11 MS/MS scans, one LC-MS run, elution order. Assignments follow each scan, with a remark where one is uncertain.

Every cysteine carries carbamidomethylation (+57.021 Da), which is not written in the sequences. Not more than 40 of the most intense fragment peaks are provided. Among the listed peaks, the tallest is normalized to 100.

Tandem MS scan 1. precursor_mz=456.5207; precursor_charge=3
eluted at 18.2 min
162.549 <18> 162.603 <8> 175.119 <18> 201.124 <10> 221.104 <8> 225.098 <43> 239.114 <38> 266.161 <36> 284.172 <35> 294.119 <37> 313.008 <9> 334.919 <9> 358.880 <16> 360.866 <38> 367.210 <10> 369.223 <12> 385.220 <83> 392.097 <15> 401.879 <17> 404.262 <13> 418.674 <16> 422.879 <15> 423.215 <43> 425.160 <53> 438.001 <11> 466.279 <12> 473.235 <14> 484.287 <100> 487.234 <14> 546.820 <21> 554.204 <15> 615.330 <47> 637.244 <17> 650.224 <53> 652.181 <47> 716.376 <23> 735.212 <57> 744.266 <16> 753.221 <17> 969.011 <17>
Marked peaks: 284.172 [y2 +HK] | 385.220 [y3 +T] | 484.287 [y4 +V] | 615.330 [y5 +M] | 716.376 [y6 +T] | 423.215 [y7^2 +E] | 225.098 [b2 +SH] | 392.097 [b3 +S[Phospho]] | 652.181 [b5 +ME] | 753.221 [b6 +T] | 266.161 [y2-H2O] | 367.210 [y3-H2O] | 466.279 [y4-H2O] | 294.119 [b3-H3PO4] | 425.160 [b4-H3PO4] | 554.204 [b5-H3PO4] | 735.212 [b6-H2O] | 201.124 [int VT] | 221.104 [int TH-H2O] | 239.114 [int TH]
Suggested sequence: SHS[Phospho]METMVTHK
Confidence in the match: 0.95
Calculated mass: 1366.5411 Da; Order not shown by the fragments: S1-H2, H10-K11

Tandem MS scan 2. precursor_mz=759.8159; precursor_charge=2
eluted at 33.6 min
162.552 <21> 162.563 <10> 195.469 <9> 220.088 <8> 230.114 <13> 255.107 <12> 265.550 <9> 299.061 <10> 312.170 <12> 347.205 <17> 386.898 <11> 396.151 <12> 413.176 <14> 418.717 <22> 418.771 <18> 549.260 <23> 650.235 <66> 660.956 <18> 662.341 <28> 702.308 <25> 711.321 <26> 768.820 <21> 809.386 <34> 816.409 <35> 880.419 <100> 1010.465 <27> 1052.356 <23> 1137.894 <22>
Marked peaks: 347.205 [y3 +TAR] | 549.260 [y5 +SD] | 662.341 [y6 +L] | 809.386 [y7 +M[Oxidation]] | 880.419 [y8 +A] | 413.176 [b5-H3PO4]
Suggested sequence: TGS[Phospho]NAQAM[Oxidation]LSDTAR
Confidence in the match: 0.50
Could also be: T[Phospho]GSNAQAM[Oxidation]LSDTAR, probability 0.40

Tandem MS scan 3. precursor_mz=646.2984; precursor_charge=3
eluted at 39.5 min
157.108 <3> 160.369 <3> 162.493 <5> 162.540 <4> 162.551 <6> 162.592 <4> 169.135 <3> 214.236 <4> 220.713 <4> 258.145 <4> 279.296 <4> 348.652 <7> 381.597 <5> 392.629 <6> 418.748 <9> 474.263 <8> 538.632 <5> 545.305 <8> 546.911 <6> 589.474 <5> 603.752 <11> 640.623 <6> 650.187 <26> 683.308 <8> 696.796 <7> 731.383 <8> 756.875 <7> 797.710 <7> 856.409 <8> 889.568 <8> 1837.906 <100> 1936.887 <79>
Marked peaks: 474.263 [y4] | 545.305 [y5 +A] | 731.383 [y6 +W] | 157.108 [b2^2 +RR] | 603.752 [b9^2] | 696.796 [b10^2 +W] | 258.145 [y2-NH3] | 640.623 [p-NH3^3] | 1936.887 [p]
Suggested sequence: RRSFSY[Phospho]SQNWAAQQK
Confidence in the match: 0.35
Could also be: RRSFSYS[Phospho]QNWAAQQK, probability 0.25; RRS[Phospho]FSYSQNWAAQQK, probability 0.15; RRSFS[Phospho]YSQNWAAQQK, probability 0.15

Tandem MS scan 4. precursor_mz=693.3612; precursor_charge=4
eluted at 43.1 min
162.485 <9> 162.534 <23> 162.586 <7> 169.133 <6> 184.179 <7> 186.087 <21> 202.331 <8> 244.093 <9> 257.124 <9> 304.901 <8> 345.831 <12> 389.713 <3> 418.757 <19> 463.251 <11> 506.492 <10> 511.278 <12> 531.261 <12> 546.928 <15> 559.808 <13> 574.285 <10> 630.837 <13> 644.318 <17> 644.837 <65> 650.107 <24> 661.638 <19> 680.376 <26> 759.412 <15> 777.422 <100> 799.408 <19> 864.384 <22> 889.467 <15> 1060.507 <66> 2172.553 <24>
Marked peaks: 680.376 [y6] | 777.422 [y7 +P] | 630.837 [y12^2] | 186.087 [b2 +AN] | 257.124 [b3 +A] | 799.408 [b15^2] | 759.412 [y7-H2O] | 531.261 [b6-NH3]
Suggested sequence: ANAPPPLKKPSS[Phospho]IESPTPTPPHTPTK
Confidence in the match: 0.25
Could also be: ANAPPPLKKPS[Phospho]SIESPTPTPPHTPTK, probability 0.25; ANAPPPLKKPSSIES[Phospho]PTPTPPHTPTK, probability 0.05

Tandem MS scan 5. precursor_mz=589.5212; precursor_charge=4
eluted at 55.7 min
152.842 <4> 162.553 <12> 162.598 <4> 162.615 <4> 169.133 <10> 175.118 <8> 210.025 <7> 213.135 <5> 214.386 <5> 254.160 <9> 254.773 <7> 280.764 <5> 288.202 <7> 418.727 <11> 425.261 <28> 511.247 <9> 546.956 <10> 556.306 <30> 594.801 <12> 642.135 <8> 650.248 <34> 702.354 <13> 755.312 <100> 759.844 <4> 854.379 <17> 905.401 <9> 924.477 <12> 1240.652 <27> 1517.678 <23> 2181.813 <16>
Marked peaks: 175.118 [y1 +R] | 288.202 [y2 +I] | 425.261 [y3 +H] | 213.135 [y3^2] | 556.306 [y4 +M] | 254.160 [b2 +RP] | 511.247 [b4 +PC] | 755.312 [b6 +ED] | 854.379 [b7 +V] | 924.477 [y8-H3PO4] | 1240.652 [y11-H3PO4] | 702.354 [y12-H3PO4^2] | 1517.678 [b13-H3PO4]
Suggested sequence: RPPCEDVYSTKS[Phospho]DLAMHIR
Confidence in the match: 0.75
Could also be: RPPCEDVYST[Phospho]KSDLAMHIR, probability 0.10; RPPCEDVYS[Phospho]TKSDLAMHIR, probability 0.10

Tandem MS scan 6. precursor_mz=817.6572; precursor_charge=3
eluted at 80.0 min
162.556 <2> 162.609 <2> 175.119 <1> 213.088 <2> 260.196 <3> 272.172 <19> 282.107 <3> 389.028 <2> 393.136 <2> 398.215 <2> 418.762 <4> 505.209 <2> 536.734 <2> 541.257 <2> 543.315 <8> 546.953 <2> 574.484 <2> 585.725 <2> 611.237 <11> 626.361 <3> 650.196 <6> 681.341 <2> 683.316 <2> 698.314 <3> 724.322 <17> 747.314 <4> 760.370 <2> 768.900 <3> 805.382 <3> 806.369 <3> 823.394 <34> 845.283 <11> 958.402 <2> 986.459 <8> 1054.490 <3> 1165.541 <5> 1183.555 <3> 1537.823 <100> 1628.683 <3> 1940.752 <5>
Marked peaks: 175.119 [y1 +R] | 272.172 [y2 +P] | 845.283 [y7] | 585.725 [y10^2 +PDI] | 611.237 [b6] | 724.322 [b7 +I] | 823.394 [b8 +V] | 986.459 [b9 +Y] | 747.314 [b13^2] | 398.215 [y4-H3PO4] | 536.734 [y10-H3PO4^2] | 805.382 [b8-H2O] | 1183.555 [b11-H3PO4] | 698.314 [b13-H3PO4^2] | 213.088 [int PD]
Suggested sequence: TDHGAEIVYQS[Phospho]PDISM[Oxidation]DGS[Phospho]PR
Confidence in the match: 0.98
Calculated mass: 2449.9499 Da; Order not shown by the fragments: T1-E6, Q10-S11, P12-D13, S15-S19

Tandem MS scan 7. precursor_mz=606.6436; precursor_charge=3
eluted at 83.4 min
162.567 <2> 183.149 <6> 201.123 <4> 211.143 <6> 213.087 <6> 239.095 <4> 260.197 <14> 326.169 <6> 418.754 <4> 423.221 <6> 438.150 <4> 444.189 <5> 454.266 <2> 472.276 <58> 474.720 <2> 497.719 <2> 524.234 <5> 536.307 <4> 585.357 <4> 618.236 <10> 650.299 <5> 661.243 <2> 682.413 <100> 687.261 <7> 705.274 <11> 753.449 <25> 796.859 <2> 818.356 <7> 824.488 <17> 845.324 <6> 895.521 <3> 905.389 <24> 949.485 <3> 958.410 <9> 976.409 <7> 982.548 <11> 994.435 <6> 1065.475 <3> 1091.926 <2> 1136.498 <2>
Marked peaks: 260.197 [y2 +LK] | 472.276 [y4 +PD] | 585.357 [y5 +L] | 682.413 [y6 +P] | 753.449 [y7 +A] | 824.488 [y8 +A] | 895.521 [y9 +A] | 982.548 [y10 +S] | 438.150 [b3 +NRS[Phospho]] | 994.435 [b9] | 497.719 [b9^2] | 1065.475 [b10 +A] | 1136.498 [b11 +A] | 454.266 [y4-H2O] | 618.236 [b5-H2O] | 705.274 [b6-H2O] | 818.356 [b7-H2O] | 905.389 [b8-H2O] | 524.234 [b10-H2O^2] | 183.149 [int PL-CO] | 201.123 [int SL] | 211.143 [int PL] | 213.087 [int PD] | 326.169 [int LPD] | 423.221 [int PLPD] | 536.307 [int PLPDL]
Suggested sequence: NRS[Phospho]PTSLSAAAPLPDLK
Confidence in the match: 0.98
Calculated mass: 1816.9084 Da; Order not shown by the fragments: N1-S3, P4-L7, P14-D15, L16-K17

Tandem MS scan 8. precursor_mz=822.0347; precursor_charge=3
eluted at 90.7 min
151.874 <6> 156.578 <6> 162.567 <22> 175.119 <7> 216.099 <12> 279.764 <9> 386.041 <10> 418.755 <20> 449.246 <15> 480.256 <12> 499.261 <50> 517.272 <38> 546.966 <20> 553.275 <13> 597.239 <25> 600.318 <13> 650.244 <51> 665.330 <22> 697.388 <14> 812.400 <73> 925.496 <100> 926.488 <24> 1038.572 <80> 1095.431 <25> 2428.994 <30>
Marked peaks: 175.119 [y1 +R] | 597.239 [y5] | 480.256 [b5] | 665.330 [b7 +AN] | 812.400 [b8 +F] | 925.496 [b9 +L] | 1038.572 [b10 +L] | 499.261 [y5-H3PO4] | 216.099 [int NT]
Suggested sequence: VAAHTANFLLNTS[Phospho]SGTTTPASS[Phospho]R
Confidence in the match: 0.15
Could also be: VAAHTANFLLNTS[Phospho]SGTTTPAS[Phospho]SR, probability 0.15; VAAHTANFLLNTSS[Phospho]GTTTPASS[Phospho]R, probability 0.10; VAAHTANFLLNTSS[Phospho]GTTTPAS[Phospho]SR, probability 0.10

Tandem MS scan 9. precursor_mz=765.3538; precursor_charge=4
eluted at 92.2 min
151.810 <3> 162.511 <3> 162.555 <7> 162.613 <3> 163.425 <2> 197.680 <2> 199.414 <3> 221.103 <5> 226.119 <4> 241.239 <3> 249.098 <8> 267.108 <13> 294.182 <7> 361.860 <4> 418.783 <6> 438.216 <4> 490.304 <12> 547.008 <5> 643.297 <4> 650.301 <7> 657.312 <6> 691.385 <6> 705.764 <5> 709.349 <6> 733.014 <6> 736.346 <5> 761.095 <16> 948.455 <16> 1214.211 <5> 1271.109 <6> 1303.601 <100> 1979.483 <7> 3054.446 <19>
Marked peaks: 294.182 [y2 +FK] | 490.304 [y4 +PV] | 948.455 [y8] | 1303.601 [y11 +PEE] | 267.108 [b2 +EH] | 226.119 [b4^2 +AL] | 438.216 [b8^2] | 643.297 [y11-H2O^2] | 249.098 [b2-H2O] | 657.312 [b6-H2O] | 761.095 [p-NH3^4]
Suggested sequence: EHALSHISDES[Phospho]LDKIPEEEEEAPVFK
Confidence in the match: 0.45
Could also be: EHALSHIS[Phospho]DESLDKIPEEEEEAPVFK, probability 0.25; EHALS[Phospho]HISDESLDKIPEEEEEAPVFK, probability 0.20

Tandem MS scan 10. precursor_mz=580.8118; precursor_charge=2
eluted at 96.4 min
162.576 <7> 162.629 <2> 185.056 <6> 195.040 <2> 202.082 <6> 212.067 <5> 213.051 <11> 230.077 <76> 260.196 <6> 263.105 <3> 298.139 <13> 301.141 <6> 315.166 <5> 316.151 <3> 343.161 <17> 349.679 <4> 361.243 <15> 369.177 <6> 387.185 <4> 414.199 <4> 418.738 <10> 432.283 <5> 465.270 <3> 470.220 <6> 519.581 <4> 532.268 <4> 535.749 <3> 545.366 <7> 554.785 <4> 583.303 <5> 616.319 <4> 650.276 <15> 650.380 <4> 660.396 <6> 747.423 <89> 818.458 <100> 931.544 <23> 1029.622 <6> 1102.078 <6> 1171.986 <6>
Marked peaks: 260.196 [y2 +LK] | 361.243 [y3 +T] | 432.283 [y4 +A] | 545.366 [y5 +L] | 660.396 [y6 +D] | 747.423 [y7 +S] | 818.458 [y8 +A] | 931.544 [y9 +L] | 230.077 [b2 +DN] | 343.161 [b3 +L] | 414.199 [b4 +A] | 212.067 [b2-H2O] | 213.051 [b2-NH3] | 202.082 [a2] | 315.166 [a3] | 298.139 [int SDL-H2O] | 316.151 [int SDL] | 387.185 [int LASD]
Suggested sequence: DNLASDLATLK
Confidence in the match: 0.99
Calculated mass: 1159.6085 Da; Order not shown by the fragments: D1-N2, L10-K11

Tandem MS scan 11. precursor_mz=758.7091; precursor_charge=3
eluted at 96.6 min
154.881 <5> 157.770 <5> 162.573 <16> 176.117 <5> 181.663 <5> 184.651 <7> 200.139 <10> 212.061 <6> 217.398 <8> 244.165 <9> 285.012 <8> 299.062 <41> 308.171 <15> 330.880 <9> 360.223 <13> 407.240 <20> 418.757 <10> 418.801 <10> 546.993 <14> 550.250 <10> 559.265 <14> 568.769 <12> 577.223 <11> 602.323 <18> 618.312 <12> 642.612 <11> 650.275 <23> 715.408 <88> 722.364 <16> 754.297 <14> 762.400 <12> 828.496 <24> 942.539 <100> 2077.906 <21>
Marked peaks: 360.223 [y4] | 602.323 [y6 +NQ] | 715.408 [y7 +L] | 828.496 [y8 +L] | 942.539 [y9 +N] | 308.171 [b3 +GIH] | 407.240 [b4 +V] | 200.139 [y2-H2O]
Suggested sequence: GIHVVDGTTGS[Phospho]EVNLLNQAAAK
Confidence in the match: 0.45
Could also be: GIHVVDGT[Phospho]TGSEVNLLNQAAAK, probability 0.25; GIHVVDGTT[Phospho]GSEVNLLNQAAAK, probability 0.20

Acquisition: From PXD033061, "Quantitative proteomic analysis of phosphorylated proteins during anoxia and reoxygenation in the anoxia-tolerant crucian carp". Sample source (organism): Carassius carassius. Brain tissue lysed, acetone-precipitated, reduced, alkylated and trypsin-digested; phosphopeptides enriched on TiO2; nano-LC C18 50 cm, 180 min gradient; Q Exactive data-dependent top-10 HCD, label-free quantitation. The sample: material: brain; extract: phosphopeptides (TiO2 enrichment). Proteolytic enzyme: trypsin. The spectra were recorded on Q Exactive.